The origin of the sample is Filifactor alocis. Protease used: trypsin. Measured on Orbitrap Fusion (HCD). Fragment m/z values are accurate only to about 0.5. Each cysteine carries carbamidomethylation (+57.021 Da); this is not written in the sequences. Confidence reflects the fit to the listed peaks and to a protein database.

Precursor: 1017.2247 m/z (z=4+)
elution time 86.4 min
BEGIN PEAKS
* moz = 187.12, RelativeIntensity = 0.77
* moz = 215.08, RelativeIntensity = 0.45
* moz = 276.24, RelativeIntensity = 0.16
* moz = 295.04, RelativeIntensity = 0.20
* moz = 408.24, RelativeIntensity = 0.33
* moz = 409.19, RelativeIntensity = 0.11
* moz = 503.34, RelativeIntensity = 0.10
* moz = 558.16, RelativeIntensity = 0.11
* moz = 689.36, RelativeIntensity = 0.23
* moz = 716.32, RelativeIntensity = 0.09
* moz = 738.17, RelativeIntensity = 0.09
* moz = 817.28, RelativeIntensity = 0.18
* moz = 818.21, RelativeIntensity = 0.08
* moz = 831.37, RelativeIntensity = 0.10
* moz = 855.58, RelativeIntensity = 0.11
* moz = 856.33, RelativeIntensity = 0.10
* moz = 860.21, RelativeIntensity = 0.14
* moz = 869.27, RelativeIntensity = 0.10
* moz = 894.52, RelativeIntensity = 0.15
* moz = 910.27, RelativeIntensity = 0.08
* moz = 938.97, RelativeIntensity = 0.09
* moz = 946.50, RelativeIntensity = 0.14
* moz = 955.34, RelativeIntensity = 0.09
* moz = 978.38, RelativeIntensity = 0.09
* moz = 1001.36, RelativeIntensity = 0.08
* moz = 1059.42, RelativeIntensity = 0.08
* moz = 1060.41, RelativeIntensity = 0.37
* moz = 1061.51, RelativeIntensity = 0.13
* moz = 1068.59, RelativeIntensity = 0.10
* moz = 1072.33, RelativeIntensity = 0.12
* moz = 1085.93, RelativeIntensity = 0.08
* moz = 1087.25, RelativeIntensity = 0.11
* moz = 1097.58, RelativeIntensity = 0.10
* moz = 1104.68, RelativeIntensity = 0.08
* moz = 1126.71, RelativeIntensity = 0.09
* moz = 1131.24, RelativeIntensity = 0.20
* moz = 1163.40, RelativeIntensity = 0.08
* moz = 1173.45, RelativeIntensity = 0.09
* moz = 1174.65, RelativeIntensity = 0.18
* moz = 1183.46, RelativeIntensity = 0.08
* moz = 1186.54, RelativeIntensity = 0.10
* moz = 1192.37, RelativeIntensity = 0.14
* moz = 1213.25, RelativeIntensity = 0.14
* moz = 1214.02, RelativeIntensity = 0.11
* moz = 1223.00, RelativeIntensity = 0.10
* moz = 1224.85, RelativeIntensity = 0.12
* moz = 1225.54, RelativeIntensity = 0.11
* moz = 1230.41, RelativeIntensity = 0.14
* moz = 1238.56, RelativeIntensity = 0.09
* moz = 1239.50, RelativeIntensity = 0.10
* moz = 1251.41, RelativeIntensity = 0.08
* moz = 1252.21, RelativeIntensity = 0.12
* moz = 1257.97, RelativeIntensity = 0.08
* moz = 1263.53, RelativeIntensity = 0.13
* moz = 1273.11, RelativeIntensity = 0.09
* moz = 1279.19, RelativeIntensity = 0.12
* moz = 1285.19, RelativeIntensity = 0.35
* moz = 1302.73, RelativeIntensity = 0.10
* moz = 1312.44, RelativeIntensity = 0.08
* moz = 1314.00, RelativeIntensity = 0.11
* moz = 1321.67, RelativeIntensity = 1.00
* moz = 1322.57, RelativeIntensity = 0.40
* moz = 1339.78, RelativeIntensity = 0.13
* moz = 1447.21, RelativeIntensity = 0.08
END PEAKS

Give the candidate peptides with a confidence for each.
1. TIVDTM[Oxidation]VNDGLTDAFNHYHM[Oxidation]GITAENINEQWNITR [near certain, 98%]

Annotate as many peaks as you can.
- 187.12: a2
- 215.08: b2
- 1060.41: y8
- 689.36: y5
- 817.28: y6
- 276.24: y2
- 946.50: y7
- 1061.51: y8 13C
- 1302.73: y21(2+)
- 1239.50: b22(2+)
- 1097.58: y28(3+)
- 503.34: y4
- 1173.45: y9
- 1126.71: b30(3+)
- 818.21: y6 13C
- 1447.21: b26(2+)
- 1183.46: b21(2+)
- 1251.41: y32(3+)

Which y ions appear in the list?
y2, y4, y5, y6, y7, y8, y9, y21, y28 and y32.